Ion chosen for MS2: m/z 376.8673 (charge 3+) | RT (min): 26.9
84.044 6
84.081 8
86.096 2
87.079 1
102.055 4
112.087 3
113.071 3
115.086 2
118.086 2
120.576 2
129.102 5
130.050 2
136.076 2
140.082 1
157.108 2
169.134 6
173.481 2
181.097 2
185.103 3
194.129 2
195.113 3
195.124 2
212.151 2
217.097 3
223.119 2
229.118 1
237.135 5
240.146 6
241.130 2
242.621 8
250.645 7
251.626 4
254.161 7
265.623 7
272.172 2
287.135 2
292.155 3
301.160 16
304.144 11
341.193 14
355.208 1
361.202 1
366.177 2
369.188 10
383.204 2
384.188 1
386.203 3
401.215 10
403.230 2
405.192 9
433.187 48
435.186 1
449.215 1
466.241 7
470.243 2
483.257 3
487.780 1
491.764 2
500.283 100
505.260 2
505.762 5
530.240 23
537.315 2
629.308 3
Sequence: RM[+15.9949]EPVPREV (firm)
Mods: oxidation on M2
Elemental formula: C47H81N15O15S
Theoretical neutral mass: 1127.5757 Da
Bond coverage: 6 of 8
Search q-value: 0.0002
Source protein: UDP-N-acetylhexosamine pyrophosphorylase (UAP1, Q16222)
Organism: Homo sapiens
Precursor neutral mass: 1127.580 Da
Order not fixed by the main ion series: R1-M2, R7-E8
What each peak is: 118.09 (y_1), 403.23 (y_3), 500.28 (y_4), 250.65 (y_4^2+), 304.14 (b_2), 433.19 (b_3), 217.10 (b_3^2+), 530.24 (b_4), 265.62 (b_4^2+), 629.31 (b_5), 229.12 (y_2-H2O), 386.20 (y_3-NH3), 483.26 (y_4-NH3), 240.15 (b_2-CH4SO), 369.19 (b_3-CH4SO), 466.24 (b_4-CH4SO), 405.19 (a_3), 254.16 (internal PR), 383.20 (internal PRE), 84.04 (Imm-E-H2O), 102.06 (Imm-E), 112.09 (Imm-R-NH3)

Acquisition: Derived from Homo sapiens. Recorded for this sample: run type: fraction series; strain: SK-N-MC expressing HLA-A*02:01; material: cells; health: Ewing sarcoma; treatment: interferon gamma; dose: 100 IU/mL; time: 24 h; extract: HLA class I peptides (bb7.2 immunoprecipitation); fraction: 4. Which protease was used? None; the peptides were measured undigested. The instrument was Orbitrap Fusion, and the fragmentation method was HCD.